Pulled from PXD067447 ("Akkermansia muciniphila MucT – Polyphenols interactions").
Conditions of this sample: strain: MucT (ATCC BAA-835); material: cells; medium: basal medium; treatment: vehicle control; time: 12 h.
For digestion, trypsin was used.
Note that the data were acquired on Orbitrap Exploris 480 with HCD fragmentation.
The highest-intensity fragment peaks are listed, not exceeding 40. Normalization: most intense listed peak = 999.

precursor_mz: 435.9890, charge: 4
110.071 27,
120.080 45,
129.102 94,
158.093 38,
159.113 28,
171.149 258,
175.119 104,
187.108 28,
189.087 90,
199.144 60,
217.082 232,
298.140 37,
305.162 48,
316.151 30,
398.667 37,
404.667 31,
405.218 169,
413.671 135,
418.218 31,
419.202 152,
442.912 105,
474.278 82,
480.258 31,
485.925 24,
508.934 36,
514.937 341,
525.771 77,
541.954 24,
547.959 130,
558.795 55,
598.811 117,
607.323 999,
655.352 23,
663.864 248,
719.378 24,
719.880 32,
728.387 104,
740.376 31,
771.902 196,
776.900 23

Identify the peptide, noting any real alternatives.
VVSELPKDRQDKNGR, confident, 99%

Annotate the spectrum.
* 158.093 = y1-NH3
* 159.113 = int(VS-CO)
* 171.149 = a2
* 175.119 = y1
* 187.108 = int(VS)
* 189.087 = int(SE-CO)
* 199.144 = b2
* 217.082 = int(SE)
* 298.140 = int(VSE-H2O)
* 316.151 = int(VSE)
* 405.218 = y10 3+
* 442.912 = y11 3+
* 474.278 = y4
* 485.925 = y12 3+
* 514.937 = y13 3+
* 547.959 = y14 3+
* 558.795 = y9 2+
* 598.811 = y10-NH3 2+
* 607.323 = y10 2+
* 655.352 = y11-NH3 2+
* 663.864 = y11 2+
* 719.378 = y12-H2O 2+
* 719.880 = y12-H2O 2+ isotope
* 728.387 = y12 2+
* 771.902 = y13 2+

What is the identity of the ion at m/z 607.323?
The peak at m/z 607.323 belongs to y10 2+, i.e. the last 10 residues (PKDRQDKNGR), charge 2+.

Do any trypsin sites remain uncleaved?
Count: 3. Location: after K7, R9 and K12.

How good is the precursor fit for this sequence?
The calculated m/z is 435.9892, so the error is -0.5 ppm.

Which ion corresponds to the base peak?
m/z 607.323 corresponds to y10 2+, i.e. the last 10 residues (PKDRQDKNGR), charge 2+.